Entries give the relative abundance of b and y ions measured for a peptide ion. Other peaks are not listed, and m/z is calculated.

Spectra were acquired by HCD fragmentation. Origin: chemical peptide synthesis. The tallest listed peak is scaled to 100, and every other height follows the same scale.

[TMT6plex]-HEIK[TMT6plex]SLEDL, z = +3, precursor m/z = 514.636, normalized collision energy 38
mz = 132.102 | I = 45 | ann = y1
mz = 184.118 | I = 6 | ann = b1^2
mz = 247.129 | I = 32 | ann = y2
mz = 248.639 | I = 22 | ann = b2^2
mz = 305.182 | I = 10 | ann = b3^2
mz = 367.229 | I = 44 | ann = b1
mz = 483.810 | I = 84 | ann = b4^2
mz = 496.272 | I = 63 | ann = b2
mz = 527.326 | I = 100 | ann = b5^2
mz = 583.869 | I = 51 | ann = b6^2
mz = 609.356 | I = 10 | ann = b3
mz = 648.390 | I = 50 | ann = b7^2
mz = 705.903 | I = 77 | ann = b8^2
mz = 933.545 | I = 4 | ann = y6

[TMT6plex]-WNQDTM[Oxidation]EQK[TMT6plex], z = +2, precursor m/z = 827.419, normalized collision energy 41
mz = 376.276 | I = 65 | ann = y1
mz = 416.250 | I = 62 | ann = b1
mz = 504.334 | I = 57 | ann = y2
mz = 530.292 | I = 55 | ann = b2
mz = 633.377 | I = 31 | ann = y3
mz = 658.351 | I = 34 | ann = b3
mz = 773.378 | I = 100 | ann = b4
mz = 874.426 | I = 26 | ann = b5
mz = 881.460 | I = 2 | ann = y5

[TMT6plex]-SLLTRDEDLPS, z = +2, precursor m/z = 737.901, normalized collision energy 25
mz = 203.103 | I = 34 | ann = y2
mz = 316.187 | I = 4 | ann = y3
mz = 317.202 | I = 3 | ann = b1
mz = 400.763 | I = 2 | ann = b5^2
mz = 430.286 | I = 2 | ann = b2
mz = 458.277 | I = 17 | ann = b6^2
mz = 522.798 | I = 6 | ann = b7^2
mz = 543.370 | I = 3 | ann = b3
mz = 579.804 | I = 5 | ann = y10^2
mz = 580.311 | I = 100 | ann = b8^2
mz = 636.854 | I = 54 | ann = b9^2
mz = 685.380 | I = 16 | ann = b10^2
mz = 1045.516 | I = 2 | ann = y9
mz = 1158.600 | I = 2 | ann = y10
mz = 1159.616 | I = 6 | ann = b8
mz = 1272.700 | I = 11 | ann = b9

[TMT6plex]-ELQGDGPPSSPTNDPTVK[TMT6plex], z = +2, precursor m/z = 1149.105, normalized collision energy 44
mz = 359.213 | I = 100 | ann = b1
mz = 376.276 | I = 62 | ann = y1
mz = 472.297 | I = 40 | ann = b2
mz = 475.344 | I = 27 | ann = y2
mz = 576.392 | I = 11 | ann = y3
mz = 600.355 | I = 31 | ann = b3
mz = 657.377 | I = 13 | ann = b4
mz = 673.445 | I = 93 | ann = y4
mz = 772.404 | I = 76 | ann = b5
mz = 788.472 | I = 4 | ann = y5
mz = 829.425 | I = 34 | ann = b6
mz = 902.514 | I = 1 | ann = y6
mz = 926.478 | I = 11 | ann = b7
mz = 1023.531 | I = 2 | ann = b8
mz = 1100.615 | I = 3 | ann = y8
mz = 1110.563 | I = 3 | ann = b9
mz = 1197.595 | I = 3 | ann = b10